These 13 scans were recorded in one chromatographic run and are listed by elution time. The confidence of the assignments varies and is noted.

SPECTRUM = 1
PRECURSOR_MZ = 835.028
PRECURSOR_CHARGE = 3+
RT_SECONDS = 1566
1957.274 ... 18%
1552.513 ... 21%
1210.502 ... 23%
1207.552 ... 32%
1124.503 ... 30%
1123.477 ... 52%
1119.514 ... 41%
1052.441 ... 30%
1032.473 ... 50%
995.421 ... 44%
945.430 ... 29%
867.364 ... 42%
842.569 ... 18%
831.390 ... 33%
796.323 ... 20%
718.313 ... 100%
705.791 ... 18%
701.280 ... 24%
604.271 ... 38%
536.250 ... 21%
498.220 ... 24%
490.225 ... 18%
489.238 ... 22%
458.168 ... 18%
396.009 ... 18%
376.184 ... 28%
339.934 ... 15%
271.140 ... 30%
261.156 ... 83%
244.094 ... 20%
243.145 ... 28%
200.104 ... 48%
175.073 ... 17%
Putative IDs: {"AGAAAGHSEDQGASSSSSNINNNN(+0.98)NK": "probable"}
Intensity explained: 76%
Bond coverage: 16 of 25
Organism: Chlamydomonas reinhardtii
Stretches of unproven order: A1-A3, A5-D10, N25-K26
Fragment assignments:
m/z 175.073: internal-SS
m/z 200.104: b3
m/z 243.145: y2-H2O
m/z 244.094: internal-DQ
m/z 261.156: y2
m/z 271.140: b4
m/z 376.184: y3
m/z 490.225: y4
m/z 498.220: b11++
m/z 604.271: y5
m/z 701.280: y6-NH3
m/z 718.313: y6
m/z 831.390: y7
m/z 867.364: b10
m/z 945.430: y8
m/z 995.421: b11
m/z 1032.473: y9
m/z 1052.441: b12
m/z 1119.514: y10
m/z 1123.477: b13
m/z 1210.502: b14

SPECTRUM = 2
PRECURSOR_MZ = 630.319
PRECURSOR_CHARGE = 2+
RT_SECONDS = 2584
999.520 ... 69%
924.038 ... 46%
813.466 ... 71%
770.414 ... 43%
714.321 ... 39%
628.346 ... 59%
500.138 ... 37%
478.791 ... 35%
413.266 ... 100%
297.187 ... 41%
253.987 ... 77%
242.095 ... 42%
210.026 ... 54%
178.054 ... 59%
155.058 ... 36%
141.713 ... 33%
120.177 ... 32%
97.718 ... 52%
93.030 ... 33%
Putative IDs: {"QMTQAAPAGVER isolated at M+1": "favoured"}
Fragment assignments:
m/z 242.095: b2-H2O
m/z 628.346: y6
m/z 770.414: y8
m/z 999.520: y10

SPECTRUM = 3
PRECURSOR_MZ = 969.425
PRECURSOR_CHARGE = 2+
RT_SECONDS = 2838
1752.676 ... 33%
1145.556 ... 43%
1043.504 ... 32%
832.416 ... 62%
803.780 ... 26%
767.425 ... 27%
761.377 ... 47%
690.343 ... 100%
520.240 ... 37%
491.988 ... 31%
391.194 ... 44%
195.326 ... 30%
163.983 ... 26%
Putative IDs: {"SAGSDNSSSGQQAAGLESER": "probable"}
Intensity explained: 62%
Bond coverage: 6 of 19
Organism: Chlamydomonas reinhardtii
Stretches of unproven order: S1-S9, G10-Q12, G15-L16, S18-R20
Fragment assignments:
m/z 391.194: y3
m/z 520.240: y4
m/z 690.343: y6
m/z 761.377: y7
m/z 832.416: y8
m/z 1145.556: y11

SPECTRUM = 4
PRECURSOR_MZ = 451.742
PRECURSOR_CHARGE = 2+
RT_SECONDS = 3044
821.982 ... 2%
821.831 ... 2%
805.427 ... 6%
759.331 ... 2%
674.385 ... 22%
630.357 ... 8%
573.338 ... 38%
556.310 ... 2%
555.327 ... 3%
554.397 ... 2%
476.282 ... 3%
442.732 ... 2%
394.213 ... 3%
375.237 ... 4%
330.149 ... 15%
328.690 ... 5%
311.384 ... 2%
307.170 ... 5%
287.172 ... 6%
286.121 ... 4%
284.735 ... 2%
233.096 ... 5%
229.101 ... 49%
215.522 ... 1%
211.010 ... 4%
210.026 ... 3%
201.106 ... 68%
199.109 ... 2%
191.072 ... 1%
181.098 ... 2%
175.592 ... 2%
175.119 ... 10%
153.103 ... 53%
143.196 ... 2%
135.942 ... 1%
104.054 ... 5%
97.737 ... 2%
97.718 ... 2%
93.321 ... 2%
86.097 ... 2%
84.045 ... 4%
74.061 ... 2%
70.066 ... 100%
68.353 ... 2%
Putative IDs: {"PMTPTSLR": "secure"}
Intensity explained: 77%
Bond coverage: 6 of 7
Organism: Chlamydomonas reinhardtii
Stretches of unproven order: S6-L7
Fragment assignments:
m/z 70.066: imm. P
m/z 74.061: imm. T
m/z 86.097: imm. L/I
m/z 104.054: imm. M
m/z 175.119: y1
m/z 181.098: internal-TP-H2O
m/z 199.109: internal-TP
m/z 201.106: a2
m/z 229.101: b2
m/z 233.096: internal-MT
m/z 287.172: y5++
m/z 328.690: y6-H2O++
m/z 330.149: b3
m/z 375.237: y3
m/z 394.213: y7-H2O++
m/z 476.282: y4
m/z 555.327: y5-H2O
m/z 556.310: y5-NH3
m/z 573.338: y5
m/z 674.385: y6
m/z 805.427: y7

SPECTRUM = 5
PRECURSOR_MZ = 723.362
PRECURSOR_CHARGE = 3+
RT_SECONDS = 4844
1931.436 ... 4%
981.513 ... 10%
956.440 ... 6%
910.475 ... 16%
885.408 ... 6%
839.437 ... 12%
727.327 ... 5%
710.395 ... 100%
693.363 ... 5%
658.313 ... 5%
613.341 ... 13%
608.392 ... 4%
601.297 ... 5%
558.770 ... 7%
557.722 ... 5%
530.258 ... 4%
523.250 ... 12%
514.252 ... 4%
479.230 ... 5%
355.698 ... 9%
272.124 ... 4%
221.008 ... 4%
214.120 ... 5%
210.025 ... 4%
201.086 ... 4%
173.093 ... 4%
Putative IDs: {"ATGTGGAAASASAAAAAAEPPGGGVRA": "probable"}
Intensity explained: 76%
Bond coverage: 7 of 26
Organism: Chlamydomonas reinhardtii
Stretches of unproven order: A1-T2, G3-A9, S10-A16, P21-A27
Fragment assignments:
m/z 173.093: b2
m/z 201.086: internal-AE
m/z 214.120: internal-AAA
m/z 272.124: internal-AAE
m/z 355.698: y8++
m/z 613.341: y7
m/z 658.313: b9
m/z 693.363: y8-NH3
m/z 710.395: y8
m/z 839.437: y9
m/z 885.408: b12-H2O
m/z 910.475: y10
m/z 956.440: b13-H2O
m/z 981.513: y11

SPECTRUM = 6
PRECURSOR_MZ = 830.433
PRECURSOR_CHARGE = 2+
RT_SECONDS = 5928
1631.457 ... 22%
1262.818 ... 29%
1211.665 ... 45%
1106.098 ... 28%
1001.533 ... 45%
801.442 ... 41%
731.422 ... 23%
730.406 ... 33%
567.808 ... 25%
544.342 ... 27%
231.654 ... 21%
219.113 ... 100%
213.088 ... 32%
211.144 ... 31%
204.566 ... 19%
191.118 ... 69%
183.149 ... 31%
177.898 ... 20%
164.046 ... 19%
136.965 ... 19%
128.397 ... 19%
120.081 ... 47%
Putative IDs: {"AFETPLAEAN(+0.98)AVAQVK": "probable"}
Intensity explained: 63%
Bond coverage: 6 of 15
Organism: Chlamydomonas reinhardtii
Stretches of unproven order: A1-F2, E3-T4, P5-L6, A7-E8, N10-A11, V12-K16
Fragment assignments:
m/z 120.081: imm. F
m/z 183.149: internal-PL-CO
m/z 191.118: a2
m/z 211.144: internal-PL
m/z 219.113: b2
m/z 544.342: y5
m/z 730.406: y7
m/z 801.442: y8
m/z 1001.533: y10
m/z 1211.665: y12

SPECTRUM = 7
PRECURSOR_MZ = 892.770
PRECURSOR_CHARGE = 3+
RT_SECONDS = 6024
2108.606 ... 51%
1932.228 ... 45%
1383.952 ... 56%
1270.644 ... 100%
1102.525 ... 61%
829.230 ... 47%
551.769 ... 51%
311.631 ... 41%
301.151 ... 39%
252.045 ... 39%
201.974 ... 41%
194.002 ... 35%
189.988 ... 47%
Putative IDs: {"ATGAVAASAADTASTSAPAPPSSSPFMPR isolated at M+2": "uncertain"}
Fragment assignments:
m/z 301.151: b4
m/z 551.769: y10++
m/z 1102.525: y10
m/z 1270.644: y12

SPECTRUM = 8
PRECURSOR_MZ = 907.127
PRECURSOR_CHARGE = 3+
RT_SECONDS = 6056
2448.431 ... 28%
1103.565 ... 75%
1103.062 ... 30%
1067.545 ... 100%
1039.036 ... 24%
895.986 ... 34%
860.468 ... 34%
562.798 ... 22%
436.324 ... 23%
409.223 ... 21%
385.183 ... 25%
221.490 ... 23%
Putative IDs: {"SLGGGAAAGGGGDAGLAAAQHDAVAAAELRR isolated at M+1": "uncertain"}
Fragment assignments:
m/z 860.468: y17++
m/z 895.986: y18++
m/z 1039.036: y22++
m/z 1067.545: y23++
m/z 1103.062: y24++
m/z 1103.565: y24++ isotope

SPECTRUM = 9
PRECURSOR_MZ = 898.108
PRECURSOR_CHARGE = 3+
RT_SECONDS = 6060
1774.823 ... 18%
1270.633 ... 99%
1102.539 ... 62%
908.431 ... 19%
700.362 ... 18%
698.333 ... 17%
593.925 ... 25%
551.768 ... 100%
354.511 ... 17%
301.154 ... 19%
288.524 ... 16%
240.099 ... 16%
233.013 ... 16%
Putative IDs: {"HPRPEEGTPTPAPEAAPQQEQAPAGK isolated at M+1": "uncertain"}
Fragment assignments:
m/z 551.768: b10++
m/z 700.362: y7
m/z 1102.539: b10
m/z 1270.633: b12

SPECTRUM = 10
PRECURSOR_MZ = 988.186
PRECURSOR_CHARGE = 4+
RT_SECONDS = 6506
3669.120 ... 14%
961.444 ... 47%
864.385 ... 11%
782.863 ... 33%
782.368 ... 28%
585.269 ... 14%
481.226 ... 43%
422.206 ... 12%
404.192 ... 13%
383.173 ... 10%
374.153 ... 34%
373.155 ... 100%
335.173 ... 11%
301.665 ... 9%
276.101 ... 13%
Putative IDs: {"NQM(+15.99)FSGAAGNSAC(+57.02)TGQC(+57.02)VEQAPTPPASSYPAEYKPPC(+57.02) isolated at M+3": "uncertain", "NQMFSGAAGNSAC(+57.02)TGQC(+57.02)VEQAP(+15.99)TPPASSYPAEYKPPC(+57.02) isolated at M+3": "outside chance"}
Fragment assignments (first sequence):
m/z 276.101: y2
m/z 373.155: y3
m/z 481.226: y8++
m/z 782.368: y14++
m/z 782.863: y14++ isotope
m/z 864.385: y7
m/z 961.444: y8

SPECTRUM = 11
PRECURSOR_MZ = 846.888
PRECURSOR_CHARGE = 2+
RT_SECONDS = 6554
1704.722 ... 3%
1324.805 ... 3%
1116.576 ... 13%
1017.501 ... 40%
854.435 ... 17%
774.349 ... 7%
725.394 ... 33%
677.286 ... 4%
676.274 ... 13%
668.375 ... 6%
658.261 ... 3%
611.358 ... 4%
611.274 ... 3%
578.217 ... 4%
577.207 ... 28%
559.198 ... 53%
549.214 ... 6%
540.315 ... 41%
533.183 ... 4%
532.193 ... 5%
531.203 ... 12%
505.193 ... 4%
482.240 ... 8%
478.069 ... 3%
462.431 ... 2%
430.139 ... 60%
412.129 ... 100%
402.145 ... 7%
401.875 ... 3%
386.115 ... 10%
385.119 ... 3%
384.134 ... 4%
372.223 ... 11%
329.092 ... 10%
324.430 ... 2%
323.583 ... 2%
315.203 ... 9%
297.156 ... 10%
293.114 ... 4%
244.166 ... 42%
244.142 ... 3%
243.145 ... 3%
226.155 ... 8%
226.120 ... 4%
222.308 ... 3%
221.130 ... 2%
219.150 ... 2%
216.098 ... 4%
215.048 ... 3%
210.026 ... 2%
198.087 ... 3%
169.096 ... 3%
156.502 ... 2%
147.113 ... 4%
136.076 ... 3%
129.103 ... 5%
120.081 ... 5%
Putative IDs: {"C(+39.99)ANTFVYEGGAPAGAPK": "favoured"}
Fragment assignments:
m/z 120.081: imm. F
m/z 129.103: y1-H2O
m/z 136.076: imm. Y
m/z 147.113: y1
m/z 169.096: internal-AP
m/z 198.087: internal-NT-H2O
m/z 215.048: b2
m/z 216.098: internal-NT
m/z 226.120: internal-GAP
m/z 226.155: y2-H2O
m/z 244.166: y2
m/z 293.114: internal-YE
m/z 297.156: internal-GAPA
m/z 315.203: y3
m/z 329.092: b3
m/z 372.223: y4
m/z 402.145: a4
m/z 412.129: b4-H2O
m/z 430.139: b4
m/z 540.315: y6
m/z 549.214: a5
m/z 559.198: b5-H2O
m/z 577.207: b5
m/z 658.261: b6-H2O
m/z 668.375: y8
m/z 676.274: b6
m/z 725.394: y9
m/z 854.435: y10
m/z 1017.501: y11
m/z 1116.576: y12

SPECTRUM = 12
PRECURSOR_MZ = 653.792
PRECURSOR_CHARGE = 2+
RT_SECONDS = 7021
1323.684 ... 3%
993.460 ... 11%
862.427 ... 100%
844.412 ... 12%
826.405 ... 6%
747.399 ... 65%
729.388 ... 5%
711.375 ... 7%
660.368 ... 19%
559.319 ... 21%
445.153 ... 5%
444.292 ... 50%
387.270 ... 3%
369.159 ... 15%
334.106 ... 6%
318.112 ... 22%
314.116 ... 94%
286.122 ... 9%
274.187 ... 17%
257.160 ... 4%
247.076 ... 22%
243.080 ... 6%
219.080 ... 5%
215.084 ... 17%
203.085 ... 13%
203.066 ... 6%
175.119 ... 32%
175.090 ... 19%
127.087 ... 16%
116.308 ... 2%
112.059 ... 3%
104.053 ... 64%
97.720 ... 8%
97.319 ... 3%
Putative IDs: {"C(+39.99)VAMDSTDGLVR": "favoured"}
Fragment assignments:
m/z 104.053: imm. M
m/z 175.090: internal-AM-CO
m/z 175.119: y1
m/z 203.066: internal-DS
m/z 203.085: internal-AM
m/z 215.084: a2
m/z 219.080: internal-MD-CO
m/z 243.080: b2
m/z 247.076: internal-MD
m/z 257.160: y2-NH3
m/z 274.187: y2
m/z 286.122: a3
m/z 314.116: b3
m/z 318.112: internal-AMD
m/z 334.106: internal-MDS
m/z 387.270: y3
m/z 444.292: y4
m/z 445.153: b4
m/z 559.319: y5
m/z 660.368: y6
m/z 729.388: y7-H2O
m/z 747.399: y7
m/z 844.412: y8-H2O
m/z 862.427: y8
m/z 993.460: y9

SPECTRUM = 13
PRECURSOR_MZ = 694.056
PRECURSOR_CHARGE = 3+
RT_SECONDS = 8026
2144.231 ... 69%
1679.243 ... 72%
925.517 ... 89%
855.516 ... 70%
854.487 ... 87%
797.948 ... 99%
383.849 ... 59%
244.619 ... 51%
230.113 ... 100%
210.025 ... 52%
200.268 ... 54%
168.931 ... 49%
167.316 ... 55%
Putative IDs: {"TQAALLSALRPHGFDAAALR isolated at M+1": "uncertain"}
Fragment assignments:
m/z 230.113: b2
m/z 797.948: y15++
m/z 854.487: y16++
m/z 925.517: y18++

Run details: Biological source: Chlamydomonas reinhardtii. Methanol/ammonium acetate precipitation, DTT reduction, iodoacetamide alkylation, trypsin digestion; nanoLC (C18, 160 min gradient) on Q Exactive Plus, positive mode DDA, HCD top10. The sample was digested using trypsin.